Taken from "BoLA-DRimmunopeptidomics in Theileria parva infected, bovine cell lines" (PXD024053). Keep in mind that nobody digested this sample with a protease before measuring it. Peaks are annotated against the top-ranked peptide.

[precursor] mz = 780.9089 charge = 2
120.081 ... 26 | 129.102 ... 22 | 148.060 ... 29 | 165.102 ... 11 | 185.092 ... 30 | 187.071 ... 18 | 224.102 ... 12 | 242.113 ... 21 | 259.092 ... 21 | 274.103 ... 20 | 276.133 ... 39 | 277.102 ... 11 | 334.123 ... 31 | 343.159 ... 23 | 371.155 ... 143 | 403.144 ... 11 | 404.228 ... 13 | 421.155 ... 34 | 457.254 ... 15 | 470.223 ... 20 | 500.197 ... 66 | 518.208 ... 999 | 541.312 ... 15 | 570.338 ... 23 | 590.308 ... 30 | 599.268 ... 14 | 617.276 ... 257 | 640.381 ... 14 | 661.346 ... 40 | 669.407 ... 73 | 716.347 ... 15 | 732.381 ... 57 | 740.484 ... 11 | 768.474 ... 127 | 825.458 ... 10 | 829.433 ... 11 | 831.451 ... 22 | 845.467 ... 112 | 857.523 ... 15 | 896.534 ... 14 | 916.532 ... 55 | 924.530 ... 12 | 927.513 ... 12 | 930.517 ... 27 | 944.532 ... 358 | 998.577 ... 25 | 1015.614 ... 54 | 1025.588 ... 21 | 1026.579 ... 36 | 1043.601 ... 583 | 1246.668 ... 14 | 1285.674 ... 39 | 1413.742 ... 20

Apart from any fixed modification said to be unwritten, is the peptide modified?
None to report.

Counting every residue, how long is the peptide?
It contains 14 residues.

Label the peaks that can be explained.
{"120.081": "Imm-F", "148.060": "y1+", "185.092": "int PS", "187.071": "int GE", "224.102": "int PSG-H2O", "242.113": "int PSG", "259.092": "y2-H2O+", "274.103": "int SGE", "276.133": "b2+", "277.102": "y2+", "334.123": "y3+", "371.155": "int PSGE", "403.144": "y4-H2O+", "404.228": "b3+", "421.155": "y4+", "457.254": "int KWAA", "500.197": "y5-H2O+", "518.208": "y5+", "590.308": "b4+", "599.268": "y6-H2O+", "617.276": "y6+", "661.346": "b5+", "716.347": "y7+", "732.381": "b6+", "829.433": "y8+", "845.467": "b7+", "916.532": "a8+", "927.513": "b8-NH3+", "944.532": "b8+", "1025.588": "b9-H2O+", "1026.579": "b9-NH3+", "1043.601": "b9+", "1285.674": "y12+", "1413.742": "b13+"}

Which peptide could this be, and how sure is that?
FQKWAALVVPSGEE [very strong, 99%]

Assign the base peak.
That peak, m/z 518.208, is y5+: the last 5 residues (PSGEE), charge 1+.

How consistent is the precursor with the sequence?
That is an error of +3.1 ppm, since the calculated m/z is 780.9065.

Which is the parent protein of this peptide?
BOLA class I histocompatibility antigen, alpha chain BL3-7 (P13753), residues 268 to 281; number of other genes with the same peptide: 97.